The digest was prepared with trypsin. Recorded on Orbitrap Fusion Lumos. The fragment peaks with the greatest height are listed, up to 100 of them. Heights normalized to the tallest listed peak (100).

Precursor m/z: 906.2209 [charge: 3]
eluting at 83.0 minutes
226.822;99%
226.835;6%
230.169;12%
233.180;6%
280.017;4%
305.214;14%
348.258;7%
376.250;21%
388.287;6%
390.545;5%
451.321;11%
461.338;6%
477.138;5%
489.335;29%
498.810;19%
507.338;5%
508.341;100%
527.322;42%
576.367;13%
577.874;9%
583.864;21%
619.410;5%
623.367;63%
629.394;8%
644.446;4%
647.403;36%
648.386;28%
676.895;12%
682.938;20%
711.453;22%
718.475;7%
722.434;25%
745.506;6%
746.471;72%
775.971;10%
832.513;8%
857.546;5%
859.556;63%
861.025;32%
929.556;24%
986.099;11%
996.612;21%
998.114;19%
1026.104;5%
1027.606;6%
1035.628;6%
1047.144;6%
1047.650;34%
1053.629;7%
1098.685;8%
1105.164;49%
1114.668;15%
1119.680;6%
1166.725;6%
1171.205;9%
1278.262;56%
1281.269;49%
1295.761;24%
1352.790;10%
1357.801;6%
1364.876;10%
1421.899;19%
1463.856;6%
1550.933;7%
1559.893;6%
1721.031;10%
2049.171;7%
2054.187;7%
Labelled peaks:
ion	m/z
y1 +K[TMTpro]	451.321
y2 +G	508.341
y3 +N[Deamidated]	623.367
y4 +V	722.434
y5++ +K[TMTpro]	577.874
y7 +PI	1364.876
y7++	682.938
y8 +G	1421.899
y8++	711.453
y9 +E	1550.933
y9++	775.971
y10++ +L	832.513
y11 +G	1721.031
y11++	861.025
y12++ +H	929.556
y13++ +I	986.099
y14++ +V	1035.628
y16++ +SA	1114.668
y17++ +I	1171.205
b1 +[TMTpro]-A	376.250
b2 +I	489.335
b3 +S	576.367
b4 +A	647.403
b5 +V	746.471
b6 +I	859.556
b7 +H	996.612
b7++	498.810
b8 +G	1053.629
b8++	527.322
b9 +L	1166.725
b9++	583.864
b10 +E	1295.761
b10++	648.386
b11 +G	1352.790
b11++	676.895
b14++ +PIK[TMTpro]	998.114
b15++ +V	1047.650
b16++ +N[Deamidated]	1105.164
b4-H2O	629.394
a1	348.258
a2	461.338
a4	619.410
a5	718.475
internal PIK[TMTpro]VN[Deamidated]	857.546
tag ion	305.214
Shortlist:
1. [TMTpro]-AISAVIHGLEGPIK[TMTpro]VN[Deamidated]GK[TMTpro] | firm
Molecular formula: C105[13C]21H213N25[15N]6O33
Precursor mass error: -2.2 ppm
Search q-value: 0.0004
Taxon: Bdellovibrio bacteriovorus
Observed mass: 2715.641 Da
Stretches of unproven order: P12-I13